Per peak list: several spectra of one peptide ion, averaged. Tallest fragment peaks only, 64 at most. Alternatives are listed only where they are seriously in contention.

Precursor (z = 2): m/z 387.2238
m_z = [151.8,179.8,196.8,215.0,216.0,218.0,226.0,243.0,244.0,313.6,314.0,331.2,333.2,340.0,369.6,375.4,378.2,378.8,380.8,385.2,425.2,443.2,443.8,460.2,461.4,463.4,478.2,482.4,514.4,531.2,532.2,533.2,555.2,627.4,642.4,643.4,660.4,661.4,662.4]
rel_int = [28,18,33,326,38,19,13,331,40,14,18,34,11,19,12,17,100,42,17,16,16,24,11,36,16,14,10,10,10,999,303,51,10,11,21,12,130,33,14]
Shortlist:
#1 LEAEIAK, 99%
Modified residues: none | Explained intensity: 81%
Labelled peaks: 531.2 y5 | 243.0 b2 | 215.0 a2 | 532.2 y5 isotope | 660.4 y6 | 378.2 prec-H2O²⁺ | 460.2 y4 | 331.2 y3 | 661.4 y6 isotope | 642.4 y6-H2O | 643.4 y6-H2O isotope

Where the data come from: Organism: Danio rerio. Acquired with CID fragmentation. Expect fragment mass errors of up to 0.5 m/z.